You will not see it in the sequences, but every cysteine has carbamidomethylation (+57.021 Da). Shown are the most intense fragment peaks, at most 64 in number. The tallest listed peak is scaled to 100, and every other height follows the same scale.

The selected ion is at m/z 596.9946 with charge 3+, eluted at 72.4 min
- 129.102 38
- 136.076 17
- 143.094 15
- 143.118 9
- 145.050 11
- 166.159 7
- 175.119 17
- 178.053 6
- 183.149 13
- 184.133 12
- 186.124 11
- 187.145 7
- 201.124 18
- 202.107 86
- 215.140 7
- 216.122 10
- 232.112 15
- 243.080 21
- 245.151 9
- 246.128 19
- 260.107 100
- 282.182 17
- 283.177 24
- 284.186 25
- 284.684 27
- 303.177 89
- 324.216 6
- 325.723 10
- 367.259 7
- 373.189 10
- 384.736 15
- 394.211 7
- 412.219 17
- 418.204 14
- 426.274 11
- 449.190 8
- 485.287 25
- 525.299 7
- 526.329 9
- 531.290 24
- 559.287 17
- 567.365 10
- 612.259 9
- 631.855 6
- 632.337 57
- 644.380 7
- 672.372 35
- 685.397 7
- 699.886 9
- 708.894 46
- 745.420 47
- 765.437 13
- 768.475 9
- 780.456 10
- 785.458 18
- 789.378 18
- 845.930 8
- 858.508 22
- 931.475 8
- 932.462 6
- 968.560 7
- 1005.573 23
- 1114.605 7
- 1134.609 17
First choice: VCIPGKEFLLTLDQR, confident
Mods: only the fixed ones
Molecular formula: C80H133N21O23S
Calculated mass: 1787.9604 Da
Matched intensity: 52%
Measured neutral mass: 1787.962 Da
Assigned peaks: 175.119 -> y1 | 186.124 -> int. GK | 187.145 -> int. LT-CO | 215.140 -> int. LT | 232.112 -> a2 | 260.107 -> b2 | 283.177 -> int. PGK | 303.177 -> y2 | 373.189 -> b3 | 412.219 -> int. PGKE | 418.204 -> y3 | 531.290 -> y4 | 559.287 -> int. PGKEF | 631.855 -> y10++ | 632.337 -> y5 | 672.372 -> int. PGKEFL | 699.886 -> y12-H2O++ | 708.894 -> y12++ | 745.420 -> y6 | 765.437 -> y13++ | 858.508 -> y7 | 931.475 -> b8 | 1005.573 -> y8 | 1134.609 -> y9

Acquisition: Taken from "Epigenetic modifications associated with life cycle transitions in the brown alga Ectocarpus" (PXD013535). Sample: Ectocarpus siliculosus. Recorded for this sample: strain: Ec32; material: histones from isolated nuclei; extract: acid-extracted histones, SDS-PAGE gel band, protease digest. The protease here was trypsin. Measured on Q Exactive HF-X (HCD).